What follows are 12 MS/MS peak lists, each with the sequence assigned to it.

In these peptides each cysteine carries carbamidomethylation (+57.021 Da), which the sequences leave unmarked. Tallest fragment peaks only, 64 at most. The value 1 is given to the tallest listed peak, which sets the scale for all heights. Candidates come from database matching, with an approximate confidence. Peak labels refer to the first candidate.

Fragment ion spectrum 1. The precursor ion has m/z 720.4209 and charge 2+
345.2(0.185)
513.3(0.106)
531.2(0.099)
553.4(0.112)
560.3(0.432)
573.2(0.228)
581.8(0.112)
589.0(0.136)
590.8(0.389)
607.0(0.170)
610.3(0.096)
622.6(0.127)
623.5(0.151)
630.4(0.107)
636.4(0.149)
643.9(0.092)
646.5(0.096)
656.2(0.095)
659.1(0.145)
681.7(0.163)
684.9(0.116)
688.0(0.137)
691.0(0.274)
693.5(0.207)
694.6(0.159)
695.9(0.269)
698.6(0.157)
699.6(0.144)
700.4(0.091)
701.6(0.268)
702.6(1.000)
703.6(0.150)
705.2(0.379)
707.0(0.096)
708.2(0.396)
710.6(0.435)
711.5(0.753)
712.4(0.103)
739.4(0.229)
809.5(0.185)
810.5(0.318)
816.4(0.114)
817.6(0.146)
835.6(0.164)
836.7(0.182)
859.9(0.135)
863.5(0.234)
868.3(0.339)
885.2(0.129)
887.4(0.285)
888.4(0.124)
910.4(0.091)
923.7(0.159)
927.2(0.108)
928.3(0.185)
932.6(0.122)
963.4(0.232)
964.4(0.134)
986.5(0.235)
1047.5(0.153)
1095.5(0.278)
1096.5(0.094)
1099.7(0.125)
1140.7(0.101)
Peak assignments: 560.3 y5, 887.4 y8 +NNV, 986.5 y9 +V, 1099.7 y10 +L, 607.0 y11++ +I, 553.4 b5, 863.5 b8-NH3, 711.5 parent-H2O++, 888.4 y8 M+1
Peptide call: LNILVNNVGTNLR
Confidence: 0.90
Could also be: none in contention
Intensity explained: 19%
From protein: Uncharacterized protein (KP509_07G056300, A0A8T2UB56)
Location: 95-107

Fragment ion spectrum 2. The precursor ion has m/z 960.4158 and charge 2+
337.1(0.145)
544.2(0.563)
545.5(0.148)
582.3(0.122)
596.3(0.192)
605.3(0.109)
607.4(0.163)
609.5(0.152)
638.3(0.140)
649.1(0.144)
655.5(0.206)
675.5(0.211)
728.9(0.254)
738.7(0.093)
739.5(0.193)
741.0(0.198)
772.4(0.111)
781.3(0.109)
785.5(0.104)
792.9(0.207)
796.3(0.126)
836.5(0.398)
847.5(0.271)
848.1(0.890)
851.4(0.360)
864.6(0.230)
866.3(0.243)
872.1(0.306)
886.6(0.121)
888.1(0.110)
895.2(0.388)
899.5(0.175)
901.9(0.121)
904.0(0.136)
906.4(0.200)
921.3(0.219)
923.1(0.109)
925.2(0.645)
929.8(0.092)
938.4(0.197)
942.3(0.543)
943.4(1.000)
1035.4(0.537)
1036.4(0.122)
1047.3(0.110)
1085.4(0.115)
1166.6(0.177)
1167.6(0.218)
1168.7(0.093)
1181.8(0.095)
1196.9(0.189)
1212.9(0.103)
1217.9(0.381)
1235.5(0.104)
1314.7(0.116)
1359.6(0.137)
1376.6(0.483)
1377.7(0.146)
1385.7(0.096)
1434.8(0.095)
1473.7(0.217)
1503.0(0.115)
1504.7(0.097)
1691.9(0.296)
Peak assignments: 544.2 y5, 1035.4 y9, 1166.6 y10 +M, 607.4 b5, 1376.6 b11, 938.4 b8-H2O, 1359.6 b11-NH3, 836.5 y7 or y14++, 1036.4 y9 M+1, 1377.7 b11 M+1
Peptide call: TFNEDFMAQYEGPQSR
Confidence: 0.90
Could also be: none in contention
Intensity explained: 20%
From protein: Aminotransferase class I/classII large domain-containing protein (KP509_25G051100, A0A8T2RS63)
Location: 464-479

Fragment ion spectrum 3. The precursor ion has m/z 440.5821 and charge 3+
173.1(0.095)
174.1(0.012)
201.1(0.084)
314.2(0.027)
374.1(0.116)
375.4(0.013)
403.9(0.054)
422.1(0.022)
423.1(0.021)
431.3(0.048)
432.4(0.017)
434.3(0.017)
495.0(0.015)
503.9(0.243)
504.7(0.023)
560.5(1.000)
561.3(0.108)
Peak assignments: 403.9 y7++, 503.9 y9++ +EA, 560.5 y10++ +I, 374.1 y10+++, 201.1 b2 +SL, 314.2 b3 +I, 173.1 a2
Peptide call: SLIEAGFDAIKR
Confidence: 0.90
Could also be: none in contention
Intensity explained: 85%
From protein: FAD-binding FR-type domain-containing protein (KP509_08G048700, A0A8T2UAA9)
Location: 210-221

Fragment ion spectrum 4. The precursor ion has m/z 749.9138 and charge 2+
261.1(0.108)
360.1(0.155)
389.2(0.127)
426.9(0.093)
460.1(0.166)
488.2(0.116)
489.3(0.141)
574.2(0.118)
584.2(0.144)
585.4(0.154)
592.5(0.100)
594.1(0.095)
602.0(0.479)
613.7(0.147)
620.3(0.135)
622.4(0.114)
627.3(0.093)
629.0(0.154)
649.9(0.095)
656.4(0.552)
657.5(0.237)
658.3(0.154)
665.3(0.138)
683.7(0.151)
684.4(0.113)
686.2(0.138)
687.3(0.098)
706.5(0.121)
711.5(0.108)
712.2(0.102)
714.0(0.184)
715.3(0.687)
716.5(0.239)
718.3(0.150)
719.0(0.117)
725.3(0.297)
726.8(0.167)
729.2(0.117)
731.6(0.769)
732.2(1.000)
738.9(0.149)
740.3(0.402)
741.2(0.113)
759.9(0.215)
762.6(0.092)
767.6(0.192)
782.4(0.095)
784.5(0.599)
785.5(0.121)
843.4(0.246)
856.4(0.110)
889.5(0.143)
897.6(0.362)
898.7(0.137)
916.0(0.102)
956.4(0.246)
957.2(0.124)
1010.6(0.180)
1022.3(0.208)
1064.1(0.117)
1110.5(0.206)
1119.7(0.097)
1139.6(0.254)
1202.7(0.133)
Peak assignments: 389.2 y3 +IEK, 460.1 y4 +A, 656.4 y6 +PV, 784.5 y7 +Q, 897.6 y8 +I, 1010.6 y9 +L, 1139.6 y10 +E, 684.4 y12++ +EV, 261.1 b2 +ME, 360.1 b3 +V, 489.3 b4 +E, 602.0 b5 +L, 715.3 b6 +I, 843.4 b7 +Q, 1110.5 b10 +PVA, 584.2 b5-H2O, 574.2 a5, 657.5 y6 M+1, 716.5 b6 M+1, 785.5 y7 M+1, 898.7 y8 M+1
Peptide call: MEVELIQPVAIEK
Confidence: 0.99
Could also be: none in contention
Intensity explained: 41%
From protein: Elongation factor Tu (KP509_10G078000, A0A8T2TYX6)
Location: 443-455

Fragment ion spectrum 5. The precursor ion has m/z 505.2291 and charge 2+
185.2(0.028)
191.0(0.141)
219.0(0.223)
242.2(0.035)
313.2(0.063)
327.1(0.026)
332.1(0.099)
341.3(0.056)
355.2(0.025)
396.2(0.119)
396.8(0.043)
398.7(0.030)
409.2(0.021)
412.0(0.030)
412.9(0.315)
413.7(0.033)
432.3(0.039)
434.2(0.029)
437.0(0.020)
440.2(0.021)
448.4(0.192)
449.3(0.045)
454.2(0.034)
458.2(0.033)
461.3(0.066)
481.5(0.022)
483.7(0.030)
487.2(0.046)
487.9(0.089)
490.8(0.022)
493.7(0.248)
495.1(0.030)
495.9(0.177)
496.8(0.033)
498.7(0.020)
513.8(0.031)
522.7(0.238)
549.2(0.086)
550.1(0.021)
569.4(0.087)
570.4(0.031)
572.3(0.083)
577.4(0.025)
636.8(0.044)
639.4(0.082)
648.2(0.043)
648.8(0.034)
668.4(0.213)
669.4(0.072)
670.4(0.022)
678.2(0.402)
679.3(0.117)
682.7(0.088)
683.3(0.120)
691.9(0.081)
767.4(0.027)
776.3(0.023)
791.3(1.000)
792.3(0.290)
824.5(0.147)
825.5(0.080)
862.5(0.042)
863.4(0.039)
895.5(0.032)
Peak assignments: 434.2 y4, 549.2 y5 +D, 678.2 y6 +E, 791.3 y7 +I, 396.2 y7++, 219.0 b2 +SM, 332.1 b3 +I, 776.3 b7, 191.0 a2, 550.1 y5 M+1, 679.3 y6 M+1, 792.3 y7 M+1
Peptide call: SMIEDAESK
Confidence: 0.99
Could also be: none in contention
Intensity explained: 42%

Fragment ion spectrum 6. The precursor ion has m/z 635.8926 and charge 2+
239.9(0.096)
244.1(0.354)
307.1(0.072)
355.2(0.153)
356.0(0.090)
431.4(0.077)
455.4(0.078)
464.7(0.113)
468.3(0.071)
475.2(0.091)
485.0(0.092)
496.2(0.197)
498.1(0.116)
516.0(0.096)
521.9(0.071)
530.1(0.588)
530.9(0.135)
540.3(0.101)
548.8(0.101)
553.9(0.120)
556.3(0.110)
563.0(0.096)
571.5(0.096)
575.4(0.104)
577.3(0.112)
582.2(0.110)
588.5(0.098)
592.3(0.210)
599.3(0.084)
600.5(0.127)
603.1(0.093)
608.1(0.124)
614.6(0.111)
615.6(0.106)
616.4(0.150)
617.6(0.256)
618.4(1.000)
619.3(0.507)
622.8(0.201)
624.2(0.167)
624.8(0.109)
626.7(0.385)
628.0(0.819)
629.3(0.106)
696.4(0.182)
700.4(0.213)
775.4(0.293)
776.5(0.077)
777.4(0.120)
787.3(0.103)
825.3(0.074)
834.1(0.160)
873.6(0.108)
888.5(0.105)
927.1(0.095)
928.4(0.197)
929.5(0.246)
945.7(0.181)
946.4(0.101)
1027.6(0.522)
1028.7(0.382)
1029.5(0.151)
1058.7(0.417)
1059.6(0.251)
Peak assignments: 244.1 y2 +PK, 571.5 y5 +EVV, 775.4 y7 +FG, 888.5 y8 +L, 945.7 y9 +G, 1058.7 y10 +L, 530.1 y10++, 496.2 b5, 700.4 b7 +FG, 928.4 b9 +EV, 1027.6 b10 +V, 355.2 a4, 468.3 a5, 626.7 parent-H2O++, 776.5 y7 M+1, 1028.7 b10 M+1, 1059.6 y10 M+1
Peptide call: IVLGLFGEVVPK
Confidence: 0.99
Could also be: none in contention
Intensity explained: 37%
From protein: Peptidyl-prolyl cis-trans isomerase (KP509_24G043400, A0A8T2RW03)
Location: 120-131

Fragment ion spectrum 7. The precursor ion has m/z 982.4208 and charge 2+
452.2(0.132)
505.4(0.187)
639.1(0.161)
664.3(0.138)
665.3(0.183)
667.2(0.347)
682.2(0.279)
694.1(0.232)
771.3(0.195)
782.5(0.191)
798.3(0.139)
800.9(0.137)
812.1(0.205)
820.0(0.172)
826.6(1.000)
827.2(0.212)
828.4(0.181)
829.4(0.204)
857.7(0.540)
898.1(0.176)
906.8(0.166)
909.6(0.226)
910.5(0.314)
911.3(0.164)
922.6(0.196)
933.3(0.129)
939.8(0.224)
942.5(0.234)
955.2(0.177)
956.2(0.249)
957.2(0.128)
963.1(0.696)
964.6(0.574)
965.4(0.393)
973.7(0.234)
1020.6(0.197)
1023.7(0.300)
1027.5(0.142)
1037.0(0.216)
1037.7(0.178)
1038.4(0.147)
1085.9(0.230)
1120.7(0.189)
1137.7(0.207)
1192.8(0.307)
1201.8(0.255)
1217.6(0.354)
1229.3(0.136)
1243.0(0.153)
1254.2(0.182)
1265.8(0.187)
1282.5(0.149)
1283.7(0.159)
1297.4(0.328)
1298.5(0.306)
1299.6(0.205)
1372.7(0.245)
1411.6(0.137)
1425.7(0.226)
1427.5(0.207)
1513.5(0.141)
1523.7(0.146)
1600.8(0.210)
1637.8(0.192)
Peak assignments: 682.2 y5, 910.5 y7 +EV, 1023.7 y8 +I, 1137.7 y9 +N, 1297.4 y10 +C, 1425.7 y12 +GA, 857.7 y16++, 452.2 b5, 667.2 b8 +SGA, 827.2 b9 +C, 1282.5 b13, 1411.6 b14 +E, 639.1 a8, 911.3 y7 M+1, 1298.5 y10 M+1
Peptide call: SYGGSSGACNIEVEENYK
Confidence: 0.99
Could also be: none in contention
Intensity explained: 25%
From protein: Uncharacterized protein (KP509_24G075500, A0A8T2RYM0)
Location: 230-247

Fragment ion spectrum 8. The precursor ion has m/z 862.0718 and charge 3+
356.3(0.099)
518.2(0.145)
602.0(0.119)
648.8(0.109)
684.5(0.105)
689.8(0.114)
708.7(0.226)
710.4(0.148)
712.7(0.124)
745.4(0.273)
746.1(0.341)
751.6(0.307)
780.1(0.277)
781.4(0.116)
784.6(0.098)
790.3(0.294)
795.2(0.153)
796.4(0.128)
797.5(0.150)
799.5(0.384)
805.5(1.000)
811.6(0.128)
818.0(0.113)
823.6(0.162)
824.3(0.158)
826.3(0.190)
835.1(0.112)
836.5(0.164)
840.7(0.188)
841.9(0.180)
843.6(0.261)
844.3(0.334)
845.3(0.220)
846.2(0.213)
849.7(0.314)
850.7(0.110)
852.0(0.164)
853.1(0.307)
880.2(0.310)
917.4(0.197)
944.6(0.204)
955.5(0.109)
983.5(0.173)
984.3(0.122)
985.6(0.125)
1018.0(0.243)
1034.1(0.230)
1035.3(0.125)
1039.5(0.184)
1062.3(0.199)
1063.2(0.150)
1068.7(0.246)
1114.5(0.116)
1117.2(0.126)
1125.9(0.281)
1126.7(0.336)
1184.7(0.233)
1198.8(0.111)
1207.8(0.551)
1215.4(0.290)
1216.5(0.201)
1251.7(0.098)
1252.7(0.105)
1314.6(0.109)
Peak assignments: 602.0 y10++, 780.1 y13++ +VQE, 836.5 y14++ +I, 880.2 y15++ +S, 944.6 y16++ +E, 1068.7 y18++ +TM[Oxidation], 1125.9 y19++ +D, 1207.8 y20++ +Y, 805.5 y20+++, 826.3 b7, 844.3 b15++, 1114.5 y9-NH3, 1018.0 y17++ or b18++
Peptide call: AVYDTM[Oxidation]ESIVQEAPHPSYVEFR
Confidence: 0.99
Could also be: none in contention
Intensity explained: 31%
From protein: heme oxygenase (biliverdin-producing) (KP509_35G031700, A0A8T2QF15)
Location: 128-149

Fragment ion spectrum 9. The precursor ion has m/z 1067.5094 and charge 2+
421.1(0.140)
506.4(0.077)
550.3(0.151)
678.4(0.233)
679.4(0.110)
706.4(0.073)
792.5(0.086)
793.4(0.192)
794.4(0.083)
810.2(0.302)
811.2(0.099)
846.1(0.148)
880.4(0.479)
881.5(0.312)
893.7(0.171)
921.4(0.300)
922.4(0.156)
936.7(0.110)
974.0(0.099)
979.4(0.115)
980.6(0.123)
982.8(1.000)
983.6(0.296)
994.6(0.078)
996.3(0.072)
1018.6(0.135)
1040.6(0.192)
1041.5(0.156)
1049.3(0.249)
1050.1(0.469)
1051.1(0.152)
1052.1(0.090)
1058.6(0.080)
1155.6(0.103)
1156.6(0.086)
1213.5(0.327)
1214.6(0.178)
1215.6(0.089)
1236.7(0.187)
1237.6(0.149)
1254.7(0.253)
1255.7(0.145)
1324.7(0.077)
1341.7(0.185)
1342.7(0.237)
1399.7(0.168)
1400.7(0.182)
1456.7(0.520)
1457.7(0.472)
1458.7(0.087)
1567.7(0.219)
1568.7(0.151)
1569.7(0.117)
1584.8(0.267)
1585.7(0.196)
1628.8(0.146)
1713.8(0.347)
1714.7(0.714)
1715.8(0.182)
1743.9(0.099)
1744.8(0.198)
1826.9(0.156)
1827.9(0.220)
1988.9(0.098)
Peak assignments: 506.4 y4, 706.4 y6 +AE, 793.4 y7 +S, 880.4 y8 +S, 1213.5 y11 +FSV, 1342.7 y12 +E, 1399.7 y13 +G, 1456.7 y14 +G, 1584.8 y15 +Q, 1713.8 y16 +E, 1826.9 y17 +I, 982.8 y18++ +H, 550.3 b5, 678.4 b6 +Q, 792.5 b8 +GG, 921.4 b9 +E, 1155.6 b11 +FS, 1254.7 b12 +V, 1341.7 b13 +S, 1628.8 b16 +SAE, 1743.9 b17 +D, 994.6 b19++ +ML, 1567.7 y15-NH3, 1236.7 b12-H2O, 1058.6 parent-H2O++, 679.4 b6 M+1, 794.4 y7 M+1, 881.5 y8 M+1, 922.4 b9 M+1, 1156.6 b11 M+1, 1214.6 y11 M+1, 1255.7 b12 M+1, 1457.7 y14 M+1, 1568.7 y15-NH3 M+1, 1585.7 y15 M+1
Peptide call: VAHIEQGGEFSVSSAEDMLK
Confidence: 0.99
Could also be: none in contention
Intensity explained: 60%

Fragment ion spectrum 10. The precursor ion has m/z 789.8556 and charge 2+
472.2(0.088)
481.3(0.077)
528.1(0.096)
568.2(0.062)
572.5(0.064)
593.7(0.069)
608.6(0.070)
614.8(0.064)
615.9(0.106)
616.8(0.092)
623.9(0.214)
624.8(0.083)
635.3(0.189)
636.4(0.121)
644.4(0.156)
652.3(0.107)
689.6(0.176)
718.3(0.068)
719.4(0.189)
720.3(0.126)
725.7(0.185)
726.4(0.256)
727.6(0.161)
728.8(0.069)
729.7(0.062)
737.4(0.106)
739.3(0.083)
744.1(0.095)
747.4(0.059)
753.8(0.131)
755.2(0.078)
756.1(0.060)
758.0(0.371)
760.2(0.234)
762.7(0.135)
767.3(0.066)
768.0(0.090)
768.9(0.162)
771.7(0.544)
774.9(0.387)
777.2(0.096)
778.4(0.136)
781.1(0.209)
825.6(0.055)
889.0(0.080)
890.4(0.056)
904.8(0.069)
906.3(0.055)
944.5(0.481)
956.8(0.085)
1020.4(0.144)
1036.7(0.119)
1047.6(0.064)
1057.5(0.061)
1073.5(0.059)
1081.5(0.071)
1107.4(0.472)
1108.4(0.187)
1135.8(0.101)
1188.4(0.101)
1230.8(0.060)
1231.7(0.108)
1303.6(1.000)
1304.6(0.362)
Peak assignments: 481.3 y4, 644.4 y5 +Y, 758.0 y6 +N, 944.5 y7 +W, 1107.4 y8 +Y, 1303.6 y10 +PV, 652.3 y10++, 472.2 b5, 635.3 b6 +Y, 1081.5 b9-NH3, 781.1 parent-H2O++, 1108.4 y8 M+1, 1304.6 y10 M+1
Peptide call: GAM[Oxidation]PVYWNYNYGK
Confidence: 0.99
Could also be: none in contention
Intensity explained: 39%

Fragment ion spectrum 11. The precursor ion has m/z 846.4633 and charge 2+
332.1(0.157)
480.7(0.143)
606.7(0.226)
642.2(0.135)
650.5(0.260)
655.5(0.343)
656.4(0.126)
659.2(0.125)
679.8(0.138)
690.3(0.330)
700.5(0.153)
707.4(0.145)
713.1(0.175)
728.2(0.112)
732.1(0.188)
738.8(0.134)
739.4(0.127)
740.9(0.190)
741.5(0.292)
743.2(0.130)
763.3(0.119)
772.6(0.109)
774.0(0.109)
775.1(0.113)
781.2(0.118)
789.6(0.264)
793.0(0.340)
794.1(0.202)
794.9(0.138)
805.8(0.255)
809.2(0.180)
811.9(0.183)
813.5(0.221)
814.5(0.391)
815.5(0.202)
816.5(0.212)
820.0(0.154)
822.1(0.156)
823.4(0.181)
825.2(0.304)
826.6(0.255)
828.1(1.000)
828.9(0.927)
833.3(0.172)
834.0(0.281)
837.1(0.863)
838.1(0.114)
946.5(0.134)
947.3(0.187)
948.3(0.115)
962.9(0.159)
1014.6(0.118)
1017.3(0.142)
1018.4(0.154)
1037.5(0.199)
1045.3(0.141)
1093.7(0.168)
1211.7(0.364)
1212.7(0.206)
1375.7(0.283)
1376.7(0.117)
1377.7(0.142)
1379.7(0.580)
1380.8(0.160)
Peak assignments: 332.1 y3 +QGK, 655.5 y6 +PLL, 1211.7 y11, 1379.7 y13 +PA, 690.3 y13++, 740.9 y14++ +T, 789.6 y15++ +P, 1037.5 b10, 707.4 b7-H2O, 837.1 parent-H2O++, 656.4 y6 M+1, 1212.7 y11 M+1, 1380.8 y13 M+1
Peptide call: NPTPAPM[Oxidation]QALPLLQGK
Confidence: 0.90
Could also be: none in contention
Intensity explained: 27%
From protein: Plastid lipid-associated protein/fibrillin conserved domain-containing protein (KP509_17G059600, A0A8T2SWK8)
Location: 131-146

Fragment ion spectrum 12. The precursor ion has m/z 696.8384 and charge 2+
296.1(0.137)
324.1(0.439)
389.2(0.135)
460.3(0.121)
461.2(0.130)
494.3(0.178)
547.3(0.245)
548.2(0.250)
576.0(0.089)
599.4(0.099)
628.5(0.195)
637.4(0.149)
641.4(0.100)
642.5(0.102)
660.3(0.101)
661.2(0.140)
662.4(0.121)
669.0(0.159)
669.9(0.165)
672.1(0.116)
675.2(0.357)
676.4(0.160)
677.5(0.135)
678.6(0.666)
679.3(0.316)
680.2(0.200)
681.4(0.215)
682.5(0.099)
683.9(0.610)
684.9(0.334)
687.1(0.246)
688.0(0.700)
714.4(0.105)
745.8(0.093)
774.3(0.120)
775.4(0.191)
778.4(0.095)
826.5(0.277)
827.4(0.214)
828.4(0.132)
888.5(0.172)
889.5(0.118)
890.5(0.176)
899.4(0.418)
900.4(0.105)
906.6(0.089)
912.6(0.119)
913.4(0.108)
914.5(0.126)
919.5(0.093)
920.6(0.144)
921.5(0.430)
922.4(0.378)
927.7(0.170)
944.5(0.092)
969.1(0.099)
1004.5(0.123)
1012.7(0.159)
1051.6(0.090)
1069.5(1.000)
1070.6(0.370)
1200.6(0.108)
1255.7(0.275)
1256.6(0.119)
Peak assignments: 389.2 y4, 899.4 y8, 1069.5 y10 +GI, 1255.7 y11 +W, 628.5 y11++, 324.1 b2 +HW, 494.3 b4 +GI, 641.4 b5 +F, 1004.5 b8 +TFD, 296.1 a2, 714.4 a6, 688.0 parent-H2O++, 900.4 y8 M+1, 1070.6 y10 M+1, 1256.6 y11 M+1
Peptide call: HWGIFTFDGNAK
Confidence: 0.99
Could also be: none in contention
Intensity explained: 33%
From protein: glucan endo-1,3-beta-D-glucosidase (KP509_33G048900, A0A8T2QPE7)
Location: 339-350

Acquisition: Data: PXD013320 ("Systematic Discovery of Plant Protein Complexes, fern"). Taxonomy: Ceratopteris richardii. Cleaved with trypsin. Data were collected on Orbitrap Fusion. MS2 resolution: low (0.5 m/z tolerance).